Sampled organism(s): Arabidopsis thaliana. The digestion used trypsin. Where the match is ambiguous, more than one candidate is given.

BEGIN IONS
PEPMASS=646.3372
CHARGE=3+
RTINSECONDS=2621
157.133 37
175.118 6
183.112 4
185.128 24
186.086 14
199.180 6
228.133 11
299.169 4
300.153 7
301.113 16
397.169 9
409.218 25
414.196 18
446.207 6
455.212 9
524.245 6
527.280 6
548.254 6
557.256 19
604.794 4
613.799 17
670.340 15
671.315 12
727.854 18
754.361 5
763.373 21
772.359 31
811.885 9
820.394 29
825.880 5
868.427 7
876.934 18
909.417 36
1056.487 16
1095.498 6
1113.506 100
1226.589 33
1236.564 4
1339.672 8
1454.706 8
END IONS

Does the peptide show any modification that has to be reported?
No.

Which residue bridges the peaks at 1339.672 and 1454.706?
It works out to 115.034, which fits aspartate (D) (residue mass 115.027).

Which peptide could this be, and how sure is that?
ALLNADLIGFHTFDYAR - 99%

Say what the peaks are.
a2+	157.13
y1+	175.12
b2+	185.13
int(NA)	186.09
int(LN)	228.13
int(LNA)	299.17
int(ADL)	300.15
int(NAD)	301.11
y3+	409.22
int(LNAD)	414.20
y7-H2O++	446.21
y7++	455.21
y4+	524.25
y9-H2O++	548.25
y9++	557.26
y10-H2O++	604.79
y10++	613.80
y11++	670.34
y5+	671.32
y12++	727.85
y13++	763.37
y6+	772.36
y14-NH3++	811.89
y14++	820.39
y15-NH3++	868.43
y15++	876.93
y7+	909.42
y8+	1056.49
y9-H2O+	1095.50
y9+	1113.51
y10+	1226.59
y11+	1339.67
y12+	1454.71

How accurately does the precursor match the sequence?
The expected m/z is 646.3354, making the error +2.8 ppm.

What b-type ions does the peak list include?
b2.

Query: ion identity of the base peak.
For m/z 1113.506, the assignment is y9+: the last 9 residues (GFHTFDYAR), charge 1+.